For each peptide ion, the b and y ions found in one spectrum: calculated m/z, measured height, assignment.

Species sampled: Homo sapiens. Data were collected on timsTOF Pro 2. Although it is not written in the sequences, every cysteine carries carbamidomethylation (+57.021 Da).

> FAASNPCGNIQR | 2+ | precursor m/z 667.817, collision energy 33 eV
(219.113 1.000) b2
(416.262 0.371) y3
(491.225 0.145) b5
(530.305 0.409) y4
(587.326 0.503) y5
(747.357 0.396) y6
(844.409 0.773) y7
(958.452 0.352) y8
(1045.484 0.421) y9
(1116.521 0.113) y10
(1160.515 0.321) b11

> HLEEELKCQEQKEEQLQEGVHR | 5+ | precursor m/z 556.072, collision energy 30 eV
(234.638 0.012) y4²⁺
(251.150 0.126) b2
(312.178 0.386) y2
(363.188 0.062) y6²⁺
(380.193 0.056) b3
(411.246 0.107) y3
(419.730 0.027) y7²⁺
(440.232 0.087) b7²⁺
(468.268 0.348) y4
(483.759 0.050) y8²⁺
(509.235 0.318) b4
(520.247 0.112) b8²⁺
(548.281 0.077) y9²⁺
(584.277 0.109) b9²⁺
(597.310 1.000) y5
(612.802 0.065) y10²⁺
(638.278 0.438) b5
(648.798 0.147) b10²⁺
(676.849 0.119) y11²⁺
(712.827 0.043) b11²⁺
(725.369 0.383) y6
(740.879 0.085) y12²⁺
(751.362 0.314) b6
(776.875 0.062) b12²⁺
(805.400 0.041) y13²⁺
(838.453 0.013) y7
(841.396 0.058) b13²⁺
(869.429 0.032) y14²⁺
(879.457 0.060) b7
(905.917 0.109) b14²⁺
(949.445 0.046) y15²⁺
(966.512 0.055) y8
(969.947 0.126) b15²⁺
(1013.492 0.029) y16²⁺
(1026.489 0.072) b16²⁺
(1039.488 0.023) b8
(1095.554 0.058) y9
(1224.597 0.040) y10
(1296.589 0.053) b10
(1301.614 0.018) b21²⁺
(1352.692 0.039) y11
(1424.647 0.063) b11

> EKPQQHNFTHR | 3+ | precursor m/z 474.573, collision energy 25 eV
(406.202 0.916) y6²⁺
(413.226 0.846) y3
(431.712 0.531) b7²⁺
(470.231 0.629) y7²⁺
(534.260 0.686) y8²⁺
(560.294 0.713) y4
(582.786 0.993) y9²⁺
(646.834 0.448) y10²⁺
(674.337 1.000) y5
(811.396 0.503) y6
(939.454 0.573) y7
(1067.513 0.259) y8

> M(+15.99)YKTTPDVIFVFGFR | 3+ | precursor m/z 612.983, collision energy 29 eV
(313.176 1.000) y5²⁺
(379.209 0.556) y3
(427.192 0.701) b7²⁺
(526.277 0.273) y4
(540.249 0.590) b4
(625.346 0.684) y5
(641.296 0.641) b5
(772.414 0.333) y6
(853.376 0.367) b7
(952.444 0.709) b8

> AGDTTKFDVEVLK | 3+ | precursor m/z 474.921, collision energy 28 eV
(260.197 0.748) y2
(359.265 1.000) y3
(468.227 0.623) b9²⁺
(488.308 0.406) y4
(489.287 0.476) y8²⁺
(587.376 0.329) y5
(590.335 0.385) y10²⁺
(647.848 0.455) y11²⁺
(676.359 0.867) y12²⁺
(702.403 0.531) y6
(836.378 0.587) b8
(849.472 0.252) y7
(935.447 0.552) b9
(977.567 0.133) y8
(1078.614 0.161) y9

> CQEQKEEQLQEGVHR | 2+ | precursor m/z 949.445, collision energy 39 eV
(289.096 0.539) b2
(418.139 0.577) b3
(468.268 1.000) y4
(546.198 0.820) b4
(725.369 0.987) y6
(803.335 0.859) b6
(932.378 0.615) b7
(966.512 0.833) y8
(1095.554 0.667) y9
(1173.521 0.385) b9
(1224.597 0.282) y10
(1352.692 0.513) y11

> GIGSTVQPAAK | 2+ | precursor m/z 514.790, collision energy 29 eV
(289.187 0.486) y3
(386.240 0.718) y4
(514.298 0.584) y5
(613.367 0.655) y6
(643.341 0.148) b7
(714.414 0.408) y7
(801.446 0.373) y8
(858.468 1.000) y9

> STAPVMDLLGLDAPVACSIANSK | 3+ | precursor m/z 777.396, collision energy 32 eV
(348.188 0.261) y3
(357.177 0.078) b4
(419.225 0.504) y4
(456.245 0.417) b5
(475.242 0.443) y9²⁺
(523.769 0.922) y10²⁺
(532.309 0.504) y5
(559.287 0.852) y11²⁺
(587.286 0.235) b6
(616.801 0.765) y12²⁺
(619.341 0.496) y6
(673.343 0.548) y13²⁺
(702.313 0.452) b7
(758.395 0.669) y15²⁺
(779.372 1.000) y7
(815.397 0.183) b8
(850.409 0.730) y8
(928.481 0.156) b9
(949.477 0.678) y9
(985.502 0.113) b10
(1036.032 0.469) y20²⁺
(1046.530 0.870) y10
(1098.586 0.183) b11
(1117.567 0.583) y11
(1213.613 0.609) b12
(1232.594 0.409) y12
(1402.699 0.400) y14